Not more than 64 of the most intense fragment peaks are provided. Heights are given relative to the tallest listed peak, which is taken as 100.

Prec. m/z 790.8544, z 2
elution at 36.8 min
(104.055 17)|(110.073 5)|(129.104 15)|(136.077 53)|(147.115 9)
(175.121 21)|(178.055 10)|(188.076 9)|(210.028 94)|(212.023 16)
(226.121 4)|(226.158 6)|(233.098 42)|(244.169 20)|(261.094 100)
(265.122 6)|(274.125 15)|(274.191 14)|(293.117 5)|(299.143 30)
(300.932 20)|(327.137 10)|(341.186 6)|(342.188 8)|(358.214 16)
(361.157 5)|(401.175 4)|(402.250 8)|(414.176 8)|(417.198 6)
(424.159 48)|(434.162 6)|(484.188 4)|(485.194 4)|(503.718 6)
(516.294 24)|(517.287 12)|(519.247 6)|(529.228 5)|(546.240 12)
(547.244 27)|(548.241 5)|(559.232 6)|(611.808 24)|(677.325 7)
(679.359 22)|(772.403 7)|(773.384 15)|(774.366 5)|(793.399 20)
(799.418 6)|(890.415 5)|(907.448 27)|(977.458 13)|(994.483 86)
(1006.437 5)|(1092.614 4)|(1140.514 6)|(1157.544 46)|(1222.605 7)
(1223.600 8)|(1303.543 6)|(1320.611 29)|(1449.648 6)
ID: MEYYSNNYNQVR
How sure: 99%
Competing matches: none
PTMs: none | Monoisotopic mass: 1579.6725 Da | Precursor mass error: +13.7 ppm | Intensity explained: 58% | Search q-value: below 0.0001 | Observed mass: 1579.694 Da
Assignments:
- imm M, 104.055
- imm Y, 136.077
- y1, 175.121
- a2, 233.098
- b2, 261.094
- internal-EY-CO, 265.122
- y2, 274.191
- internal-EY, 293.117
- internal-YY-CO, 299.143
- internal-YY, 327.137
- y3, 402.250
- b3, 424.159
- y4, 516.294
- y5, 679.359
- y6, 793.399
- y7-NH3, 890.415
- y7, 907.448
- y8-NH3, 977.458
- y8, 994.483
- y9-NH3, 1140.514
- y9, 1157.544
- y10, 1320.611
- y11, 1449.648

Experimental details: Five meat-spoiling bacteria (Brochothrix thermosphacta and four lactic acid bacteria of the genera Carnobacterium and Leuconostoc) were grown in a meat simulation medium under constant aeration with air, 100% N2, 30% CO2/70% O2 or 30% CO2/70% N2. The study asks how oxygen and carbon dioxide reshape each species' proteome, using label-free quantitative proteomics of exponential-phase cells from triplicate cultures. Sample details: material: bacterial cells; medium: meat simulation medium; time: exponential growth phase. The proteins were cleaved with trypsin. Precursors were fragmented using HCD; instrument: Q Exactive HF-X.